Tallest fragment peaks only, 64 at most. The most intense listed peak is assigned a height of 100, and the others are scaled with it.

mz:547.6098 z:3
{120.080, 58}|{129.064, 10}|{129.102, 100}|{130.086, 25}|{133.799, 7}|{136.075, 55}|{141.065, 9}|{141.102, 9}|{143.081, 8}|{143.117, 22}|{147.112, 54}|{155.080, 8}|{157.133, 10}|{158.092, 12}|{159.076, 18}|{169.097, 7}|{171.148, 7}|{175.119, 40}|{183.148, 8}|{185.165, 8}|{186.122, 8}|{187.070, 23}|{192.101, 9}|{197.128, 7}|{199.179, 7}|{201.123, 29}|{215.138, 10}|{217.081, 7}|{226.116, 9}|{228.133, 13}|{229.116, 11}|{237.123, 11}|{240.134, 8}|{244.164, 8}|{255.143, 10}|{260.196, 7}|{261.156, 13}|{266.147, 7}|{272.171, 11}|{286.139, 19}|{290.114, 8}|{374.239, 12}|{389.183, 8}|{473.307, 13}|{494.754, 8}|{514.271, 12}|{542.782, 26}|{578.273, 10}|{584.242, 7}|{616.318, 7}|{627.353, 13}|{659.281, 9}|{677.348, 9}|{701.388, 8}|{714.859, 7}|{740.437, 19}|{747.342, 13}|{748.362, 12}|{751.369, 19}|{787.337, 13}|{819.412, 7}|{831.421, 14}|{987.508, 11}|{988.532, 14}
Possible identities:
1. DAVVGDPPAAAVETNSK | 99%
Chemical formula: C69H113N19O27; Monoisotopic mass: 1639.8053 Da; Explained intensity: 34%; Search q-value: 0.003; Observed mass: 1639.808 Da
Peak annotations: 129.102 (y1-H2O); 130.086 (y1-NH3); 147.112 (y1); 159.076 (a2); 187.070 (b2); 240.134 (int PAA); 266.147 (int PPA); 286.139 (b3); 542.782 (y11^2); 578.273 (y5); 677.348 (y6); 751.369 (b8); 819.412 (y8); 987.508 (y10)

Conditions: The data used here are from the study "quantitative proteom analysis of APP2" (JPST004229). Source organism: Arabidopsis thaliana. Proteolysis was carried out with trypsin. For these measurements the instrument was Orbitrap Exploris 480 and fragmentation was done by HCD.